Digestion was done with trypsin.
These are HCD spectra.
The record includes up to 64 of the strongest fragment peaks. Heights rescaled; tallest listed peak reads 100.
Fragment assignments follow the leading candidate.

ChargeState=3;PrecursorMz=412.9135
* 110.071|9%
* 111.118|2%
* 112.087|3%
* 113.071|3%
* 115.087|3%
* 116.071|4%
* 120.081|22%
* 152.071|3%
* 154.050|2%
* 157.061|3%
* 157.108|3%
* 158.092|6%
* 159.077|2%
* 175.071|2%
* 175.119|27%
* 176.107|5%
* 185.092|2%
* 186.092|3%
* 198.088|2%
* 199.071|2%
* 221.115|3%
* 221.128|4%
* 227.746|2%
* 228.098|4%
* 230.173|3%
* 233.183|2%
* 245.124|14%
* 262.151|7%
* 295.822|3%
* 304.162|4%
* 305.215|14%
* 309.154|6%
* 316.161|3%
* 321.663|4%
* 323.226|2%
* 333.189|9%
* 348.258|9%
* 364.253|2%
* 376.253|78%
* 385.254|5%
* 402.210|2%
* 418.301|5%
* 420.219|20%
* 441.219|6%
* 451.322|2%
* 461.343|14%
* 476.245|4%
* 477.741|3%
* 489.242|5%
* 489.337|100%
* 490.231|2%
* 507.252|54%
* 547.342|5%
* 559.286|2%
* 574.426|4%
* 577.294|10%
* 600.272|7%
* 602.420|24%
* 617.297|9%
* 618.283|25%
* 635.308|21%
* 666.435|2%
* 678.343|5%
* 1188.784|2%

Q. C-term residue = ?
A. R, that is, arginine.

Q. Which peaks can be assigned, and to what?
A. 175.119 y1 +R; 262.151 y2 +S; 333.189 y3 +A; 420.219 y4 +S; 507.252 y5 +S; 635.308 y6 +Q; 376.253 b1 +[+304.2071]-A; 489.337 b2 +L; 602.420 b3 +L; 157.108 y1-H2O; 158.092 y1-NH3; 245.124 y2-NH3; 316.161 y3-NH3; 402.210 y4-H2O; 489.242 y5-H2O; 617.297 y6-H2O; 618.283 y6-NH3; 309.154 y6-H2O^2+; 348.258 a1; 461.343 a2; 574.426 a3; 157.061 internal-SS-H2O; 159.077 internal-SA; 175.071 internal-SS; 112.087 immonium R-NH3; 305.215 tag ion

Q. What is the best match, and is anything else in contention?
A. [+304.2071]-ALLQSSASR
Probability: 0.99

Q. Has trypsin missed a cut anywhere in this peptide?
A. None present.

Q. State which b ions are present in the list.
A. b1, b2 and b3.

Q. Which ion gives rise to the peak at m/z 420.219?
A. For m/z 420.219, the assignment is y4: the last 4 residues (SASR), charge 1+.